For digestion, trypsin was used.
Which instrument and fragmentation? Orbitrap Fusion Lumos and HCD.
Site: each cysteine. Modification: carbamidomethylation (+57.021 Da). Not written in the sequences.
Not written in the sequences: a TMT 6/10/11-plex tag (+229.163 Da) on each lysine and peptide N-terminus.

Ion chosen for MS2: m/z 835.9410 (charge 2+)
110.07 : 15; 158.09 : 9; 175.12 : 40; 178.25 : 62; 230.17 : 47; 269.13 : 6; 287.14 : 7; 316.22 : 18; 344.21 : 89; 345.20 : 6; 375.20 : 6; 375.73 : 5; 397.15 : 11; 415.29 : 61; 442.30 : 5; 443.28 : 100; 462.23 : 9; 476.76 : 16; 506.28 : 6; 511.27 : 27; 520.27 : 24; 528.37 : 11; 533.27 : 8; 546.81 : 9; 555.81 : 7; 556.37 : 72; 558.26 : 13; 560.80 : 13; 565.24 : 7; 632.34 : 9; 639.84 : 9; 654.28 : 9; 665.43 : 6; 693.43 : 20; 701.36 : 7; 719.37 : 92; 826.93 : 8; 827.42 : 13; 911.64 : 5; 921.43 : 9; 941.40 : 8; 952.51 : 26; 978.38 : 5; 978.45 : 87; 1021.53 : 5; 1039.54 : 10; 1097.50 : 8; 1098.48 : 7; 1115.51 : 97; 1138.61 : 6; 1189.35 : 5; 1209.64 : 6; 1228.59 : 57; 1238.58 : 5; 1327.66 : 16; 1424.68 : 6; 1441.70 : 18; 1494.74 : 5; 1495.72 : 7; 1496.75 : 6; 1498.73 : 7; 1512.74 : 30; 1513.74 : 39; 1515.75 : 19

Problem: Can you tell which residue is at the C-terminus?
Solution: Arginine, i.e. R.

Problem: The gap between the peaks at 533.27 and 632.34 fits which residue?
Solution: The gap is 99.07, which matches valine (V), residue mass 99.07.

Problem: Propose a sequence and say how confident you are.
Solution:
1. NVIHGSDSVASAER [0.99]

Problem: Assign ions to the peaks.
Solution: {"110.07": "Imm-H", "158.09": "y1-NH3", "175.12": "y1", "230.17": "whole tag", "287.14": "y2-NH3", "316.22": "a1", "344.21": "b1", "375.20": "y3", "397.15": "int(HGSD)", "415.29": "a2", "443.28": "b2", "462.23": "y4", "476.76": "b7²⁺", "511.27": "b8-H2O²⁺", "520.27": "b8²⁺", "528.37": "a3", "533.27": "y5", "556.37": "b3", "558.26": "y11²⁺", "560.80": "b9-H2O²⁺", "632.34": "y6", "639.84": "b11-H2O²⁺", "665.43": "a4", "693.43": "b4", "701.36": "y7-H2O", "719.37": "y7", "826.93": "p-H2O²⁺", "827.42": "p-NH3²⁺", "921.43": "y9", "952.51": "b7", "978.45": "y10", "1021.53": "b8-H2O", "1039.54": "b8", "1097.50": "y11-H2O", "1098.48": "y11-NH3", "1115.51": "y11", "1138.61": "b9", "1209.64": "b10", "1228.59": "y12", "1327.66": "y13", "1496.75": "b13"}

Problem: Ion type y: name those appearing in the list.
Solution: y1, y3, y4, y5, y6, y7, y9, y10, y11, y12 and y13.